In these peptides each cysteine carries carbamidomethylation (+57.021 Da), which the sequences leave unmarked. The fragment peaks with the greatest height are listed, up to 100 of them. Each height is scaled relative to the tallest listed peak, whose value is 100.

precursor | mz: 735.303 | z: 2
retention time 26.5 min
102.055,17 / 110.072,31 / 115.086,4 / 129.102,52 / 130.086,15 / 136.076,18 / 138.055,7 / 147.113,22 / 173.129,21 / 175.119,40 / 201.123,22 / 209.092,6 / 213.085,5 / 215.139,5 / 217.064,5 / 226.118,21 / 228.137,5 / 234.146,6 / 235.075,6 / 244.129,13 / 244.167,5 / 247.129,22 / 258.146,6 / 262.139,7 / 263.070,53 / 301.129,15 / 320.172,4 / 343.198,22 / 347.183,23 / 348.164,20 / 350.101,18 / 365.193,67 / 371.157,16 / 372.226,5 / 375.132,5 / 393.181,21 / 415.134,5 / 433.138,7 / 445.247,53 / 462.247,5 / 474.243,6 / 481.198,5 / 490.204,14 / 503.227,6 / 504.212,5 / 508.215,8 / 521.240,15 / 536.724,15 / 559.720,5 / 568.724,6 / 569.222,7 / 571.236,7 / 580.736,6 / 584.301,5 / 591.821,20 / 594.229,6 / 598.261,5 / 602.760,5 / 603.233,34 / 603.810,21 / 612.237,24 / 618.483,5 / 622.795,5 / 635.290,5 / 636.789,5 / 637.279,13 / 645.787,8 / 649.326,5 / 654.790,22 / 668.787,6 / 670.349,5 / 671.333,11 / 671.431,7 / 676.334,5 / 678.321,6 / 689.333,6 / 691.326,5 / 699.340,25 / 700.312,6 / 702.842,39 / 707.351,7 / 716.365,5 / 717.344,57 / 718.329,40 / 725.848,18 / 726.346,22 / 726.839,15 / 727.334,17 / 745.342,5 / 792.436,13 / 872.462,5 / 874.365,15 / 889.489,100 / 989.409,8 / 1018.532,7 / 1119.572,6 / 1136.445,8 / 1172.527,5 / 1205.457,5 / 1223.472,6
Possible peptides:
1. DKKDEEEDM(+15.99)SLD [90%]
Modified residues: oxidation on M9
Chemical formula: C57H92N14O29S
Matched intensity: 19%
Cleavages seen: 8 of 11
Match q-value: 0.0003
Protein match: Proteasomal ubiquitin receptor ADRM1 (ADRM1, Q16186)
Position in protein: 396-407
Stretches of unproven order: D1-K2, D4-E6
Assignments:
imm. E 102.06
b2-H2O 226.12
b2 244.13
y2 247.13
b3 372.23
y4 481.20
b9-H2O 2+ 559.72
b9 2+ 568.72
b9 2+ M+1 569.22
b10-H2O 2+ 603.23
b10 2+ 612.24
b11 2+ 668.79
a6 717.34
b6-H2O 727.33
b6 745.34
b7 874.37
b8 989.41
b9 1136.45
b10-H2O 1205.46
b10 1223.47

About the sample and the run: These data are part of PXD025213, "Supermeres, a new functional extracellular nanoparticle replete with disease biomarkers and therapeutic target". This one is from Homo sapiens. The proteins underwent trypsin digestion. Data were collected with HCD fragmentation on Q Exactive Plus.